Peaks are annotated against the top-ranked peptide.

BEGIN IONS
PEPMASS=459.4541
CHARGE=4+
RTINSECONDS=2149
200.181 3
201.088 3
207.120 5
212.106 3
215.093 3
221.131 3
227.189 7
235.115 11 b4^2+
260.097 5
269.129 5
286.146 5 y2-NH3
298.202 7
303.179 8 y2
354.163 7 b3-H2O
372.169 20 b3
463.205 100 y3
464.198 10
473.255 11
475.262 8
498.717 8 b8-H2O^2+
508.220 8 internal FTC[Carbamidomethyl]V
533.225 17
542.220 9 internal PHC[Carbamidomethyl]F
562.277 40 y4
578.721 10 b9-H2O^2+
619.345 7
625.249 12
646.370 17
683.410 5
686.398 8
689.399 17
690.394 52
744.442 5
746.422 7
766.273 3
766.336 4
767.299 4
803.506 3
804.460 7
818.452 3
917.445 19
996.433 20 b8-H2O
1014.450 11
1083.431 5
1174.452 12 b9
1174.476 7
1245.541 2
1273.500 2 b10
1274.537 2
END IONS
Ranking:
#1 AYHPHC[Carbamidomethyl]FTC[Carbamidomethyl]VVC[Carbamidomethyl]QR	high, 90%
Modifications: carbamidomethylation on C6, carbamidomethylation on C9 and carbamidomethylation on C12; Elemental formula: C78H115N25O21S3; Monoisotopic mass: 1833.7861 Da; Intensity explained: 47%; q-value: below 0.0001

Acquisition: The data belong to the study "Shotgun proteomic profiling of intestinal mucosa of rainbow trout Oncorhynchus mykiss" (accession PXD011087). Source species: Oncorhynchus mykiss. Sample conditions: material: posterior intestinal mucosa; treatment: mock exposure (sterile tryptic soya broth); time: 3 days post exposure; extract: FASP tryptic digest. Proteins were subjected to digestion with trypsin. The mass spectrometer was TripleTOF 5600.